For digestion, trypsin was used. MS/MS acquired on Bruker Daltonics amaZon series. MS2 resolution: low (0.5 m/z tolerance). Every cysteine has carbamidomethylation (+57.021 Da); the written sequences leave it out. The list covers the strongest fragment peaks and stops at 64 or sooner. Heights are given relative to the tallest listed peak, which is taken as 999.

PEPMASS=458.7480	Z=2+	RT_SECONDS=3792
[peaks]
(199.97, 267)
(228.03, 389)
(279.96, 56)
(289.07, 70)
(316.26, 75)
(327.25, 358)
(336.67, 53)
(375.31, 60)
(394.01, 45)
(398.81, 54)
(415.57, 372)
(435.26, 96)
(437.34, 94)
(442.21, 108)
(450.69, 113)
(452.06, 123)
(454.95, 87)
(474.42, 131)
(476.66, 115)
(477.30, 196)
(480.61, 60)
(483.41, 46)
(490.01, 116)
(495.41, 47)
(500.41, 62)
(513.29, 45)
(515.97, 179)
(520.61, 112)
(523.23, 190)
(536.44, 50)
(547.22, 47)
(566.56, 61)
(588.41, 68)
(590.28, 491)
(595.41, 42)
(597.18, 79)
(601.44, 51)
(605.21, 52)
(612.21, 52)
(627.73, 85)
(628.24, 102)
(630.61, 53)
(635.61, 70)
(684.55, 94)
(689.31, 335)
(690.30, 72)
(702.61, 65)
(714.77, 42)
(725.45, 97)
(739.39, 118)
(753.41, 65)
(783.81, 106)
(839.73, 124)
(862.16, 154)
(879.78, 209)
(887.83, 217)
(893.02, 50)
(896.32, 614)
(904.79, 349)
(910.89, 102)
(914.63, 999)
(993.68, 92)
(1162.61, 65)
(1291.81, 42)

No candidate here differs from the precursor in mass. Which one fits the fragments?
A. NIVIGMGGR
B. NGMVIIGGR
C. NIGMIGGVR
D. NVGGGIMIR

The answer is A, NIVIGMGGR.

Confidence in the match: probable, 95%
Peak labels: y3 289.07, y5 477.30, y6 590.28, y7 689.31, b2 228.03, b3 327.25, b6 628.24, b8-NH3 725.45, a2 199.97, precursor-NH3++ 450.69, y7 isotope 690.30